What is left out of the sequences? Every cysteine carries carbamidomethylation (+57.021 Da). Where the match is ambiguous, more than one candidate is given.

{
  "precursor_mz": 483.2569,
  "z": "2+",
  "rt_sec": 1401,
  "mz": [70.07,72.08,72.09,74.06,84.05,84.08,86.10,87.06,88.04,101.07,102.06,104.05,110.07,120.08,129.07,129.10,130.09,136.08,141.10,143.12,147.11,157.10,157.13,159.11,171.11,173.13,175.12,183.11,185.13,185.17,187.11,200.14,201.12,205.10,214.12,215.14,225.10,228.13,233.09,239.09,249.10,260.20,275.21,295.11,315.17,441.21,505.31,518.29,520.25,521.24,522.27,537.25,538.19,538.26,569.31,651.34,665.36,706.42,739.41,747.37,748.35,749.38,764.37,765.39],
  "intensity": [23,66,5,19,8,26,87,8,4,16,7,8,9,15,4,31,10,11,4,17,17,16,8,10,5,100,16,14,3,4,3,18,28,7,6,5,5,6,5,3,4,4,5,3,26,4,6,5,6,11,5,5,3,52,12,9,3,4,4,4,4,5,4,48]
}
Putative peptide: TVNIP(ox)SYR 45%
Assignments:
| m/z | ion |
|---|---|
| 70.07 | Imm-P |
| 72.08 | Imm-V |
| 74.06 | a1 |
| 86.10 | Imm-L/I |
| 87.06 | Imm-N |
| 136.08 | Imm-Y |
| 173.13 | a2 |
| 175.12 | y1 |
| 183.11 | b2-H2O |
| 200.14 | int(NI-CO) |
| 201.12 | b2 |
| 214.12 | int(VN) |
| 228.13 | int(NI) |
| 315.17 | b3 |
| 520.25 | y4-H2O |
| 521.24 | y4-NH3 |
| 538.26 | y4 |
| 765.39 | y6 |

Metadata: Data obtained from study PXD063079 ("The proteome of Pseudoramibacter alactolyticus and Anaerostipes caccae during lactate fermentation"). Species listed for the study: Anaerostipes caccae and Pseudoramibacter alactolyticus. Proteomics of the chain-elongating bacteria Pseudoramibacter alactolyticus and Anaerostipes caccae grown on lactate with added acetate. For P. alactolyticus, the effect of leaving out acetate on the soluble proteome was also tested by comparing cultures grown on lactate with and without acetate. Sample conditions: material: cells; time: mid-exponential phase. The peptides come from proteins digested with trypsin. MS2 spectra: HCD, acquired on Q Exactive.